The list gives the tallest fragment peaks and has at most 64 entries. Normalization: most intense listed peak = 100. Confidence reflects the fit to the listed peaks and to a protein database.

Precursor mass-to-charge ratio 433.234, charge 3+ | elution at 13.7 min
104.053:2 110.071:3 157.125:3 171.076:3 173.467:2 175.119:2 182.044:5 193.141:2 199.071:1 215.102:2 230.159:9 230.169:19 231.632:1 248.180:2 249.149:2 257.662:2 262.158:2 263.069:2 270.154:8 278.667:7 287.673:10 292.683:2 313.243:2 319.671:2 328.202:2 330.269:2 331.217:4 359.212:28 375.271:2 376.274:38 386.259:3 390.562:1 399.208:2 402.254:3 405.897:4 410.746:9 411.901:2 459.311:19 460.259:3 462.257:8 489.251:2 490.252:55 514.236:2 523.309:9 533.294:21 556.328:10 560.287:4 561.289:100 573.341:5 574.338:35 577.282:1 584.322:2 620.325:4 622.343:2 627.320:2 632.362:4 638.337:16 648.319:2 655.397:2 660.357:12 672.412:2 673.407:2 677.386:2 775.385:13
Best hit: (tmt)-EMAVDM(ox)K(tmt) - almost certain
Mods: a TMT 6/10/11-plex tag on the N-terminus, oxidation on M6 and a TMT 6/10/11-plex tag on K7
Theoretical neutral mass: 1296.6823 Da
Backbone bonds with an ion: 6 of 6
Taxon: Chaetomium thermophilum
Neutral mass: 1296.680 Da
Matched peaks:
376.274: y1
523.309: y2
262.158: y2^2
638.337: y3
319.671: y3^2
270.154: y5^3
359.212: b1
490.252: b2
561.289: b3
660.357: b4
775.385: b5
459.311: y2-CH4SO
230.159: y2-CH4SO^2
574.338: y3-CH4SO
620.325: y3-H2O
287.673: y3-CH4SO^2
673.407: y4-CH4SO
331.217: a1
462.257: a2
533.294: a3
632.362: a4
411.901: prec-CH4SO^3
215.102: internal-VD
263.069: internal-DM(ox)
104.053: M immonium
230.169: whole tag

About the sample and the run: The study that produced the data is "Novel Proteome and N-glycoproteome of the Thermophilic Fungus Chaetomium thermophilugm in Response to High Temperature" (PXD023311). This one is from Thermochaetoides thermophila. Recorded for this sample: strain: CGMCC 3.17990; material: mycelium; medium: CCM medium; time: 3 days growth; temperature: 30, 50 and 55 °C mixed in one TMT set; fraction: 12. enzyme=trypsin. The instrument was Q Exactive Plus, and the fragmentation method was HCD.